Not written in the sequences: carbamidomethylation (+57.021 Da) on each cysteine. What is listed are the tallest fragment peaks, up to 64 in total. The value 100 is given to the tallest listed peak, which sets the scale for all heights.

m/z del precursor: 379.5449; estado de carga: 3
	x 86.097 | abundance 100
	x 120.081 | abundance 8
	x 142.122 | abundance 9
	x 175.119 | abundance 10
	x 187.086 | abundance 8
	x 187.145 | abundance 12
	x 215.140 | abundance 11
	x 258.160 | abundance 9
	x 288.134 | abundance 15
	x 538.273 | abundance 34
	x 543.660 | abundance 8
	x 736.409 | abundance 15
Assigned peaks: imm L/I at 86.097, y1 at 175.119, a2 at 187.145, b2 at 215.140, internal-TW at 288.134, y4 at 538.273, y6 at 736.409
Candidate: ITWVVPHER (almost certain, 99%)
PTMs: none
Elemental formula: C53H81N15O13
Calculated mass: 1135.6138 Da
Error: -0.8 ppm
Bonds covered: 4 of 8
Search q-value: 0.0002
Source protein: Pescadillo homolog (lpd-7, Q95Y89)
Location: 199-207
Measured neutral mass: 1135.613 Da

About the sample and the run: Organism: Caenorhabditis elegans. Recorded for this sample: material: whole animals, neuronal proteins labelled by TurboID; genotype: pan-neuronal pkc-1(A160E) gain of function; pan-neuronal TurboID; time: young adult; extract: streptavidin-enriched proteins, total peptides. Enzymatic digestion was performed using trypsin. The instrument in this experiment was Q Exactive HF; ions were fragmented by HCD.